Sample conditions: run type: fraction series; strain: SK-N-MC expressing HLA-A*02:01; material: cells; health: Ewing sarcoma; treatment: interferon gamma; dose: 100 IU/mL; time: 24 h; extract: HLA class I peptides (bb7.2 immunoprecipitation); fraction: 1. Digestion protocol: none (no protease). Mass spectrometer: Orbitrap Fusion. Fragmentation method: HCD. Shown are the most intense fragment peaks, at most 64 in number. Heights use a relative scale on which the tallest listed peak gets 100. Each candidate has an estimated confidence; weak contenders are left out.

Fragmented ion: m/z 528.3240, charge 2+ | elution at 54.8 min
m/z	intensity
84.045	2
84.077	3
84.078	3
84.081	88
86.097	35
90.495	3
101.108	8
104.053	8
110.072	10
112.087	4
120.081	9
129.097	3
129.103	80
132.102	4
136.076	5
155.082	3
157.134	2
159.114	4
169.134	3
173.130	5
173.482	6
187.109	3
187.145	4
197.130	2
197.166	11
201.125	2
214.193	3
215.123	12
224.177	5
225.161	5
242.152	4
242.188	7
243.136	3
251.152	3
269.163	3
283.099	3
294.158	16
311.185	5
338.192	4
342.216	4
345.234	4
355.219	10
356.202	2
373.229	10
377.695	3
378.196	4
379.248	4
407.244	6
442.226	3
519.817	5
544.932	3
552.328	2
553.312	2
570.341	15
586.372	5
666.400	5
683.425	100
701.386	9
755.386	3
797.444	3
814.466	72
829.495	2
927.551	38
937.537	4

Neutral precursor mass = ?
1054.633 Da, where the mass equals 2 times (m/z − 1.00728).

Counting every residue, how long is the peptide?
The peptide is 9 residues long.

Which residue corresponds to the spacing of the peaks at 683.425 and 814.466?
The peaks are 131.041 apart, matching methionine (M) with residue mass 131.040.

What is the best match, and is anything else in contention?
KLMPGRIQL
Probability: 99%
Lower-ranked matches: -

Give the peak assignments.
84.05 [imm. Q-NH3] | 84.08 [imm. K-NH3] | 86.10 [imm. L/I] | 101.11 [a1] | 104.05 [imm. M] | 112.09 [imm. R-NH3] | 132.10 [y1] | 155.08 [int(PG)] | 214.19 [a2] | 224.18 [b2-H2O] | 225.16 [b2-NH3] | 242.15 [y2-H2O] | 242.19 [b2] | 243.14 [y2-NH3] | 311.19 [int(PGR)] | 342.22 [y6++] | 345.23 [a3] | 355.22 [b3-H2O] | 356.20 [b3-NH3] | 373.23 [b3] | 442.23 [int(MPGR)] | 519.82 [precursor-NH3++] | 552.33 [int(PGRIQ)] | 586.37 [y5] | 666.40 [y6-NH3] | 683.43 [y6] | 797.44 [y7-NH3] | 814.47 [y7] | 927.55 [y8]

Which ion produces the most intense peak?
The signal at m/z 683.425 corresponds to y6, namely the last 6 residues (PGRIQL), charge 1+.

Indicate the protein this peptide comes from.
RNA-binding protein 47 (RBM47, A0AV96), residues 213 to 221.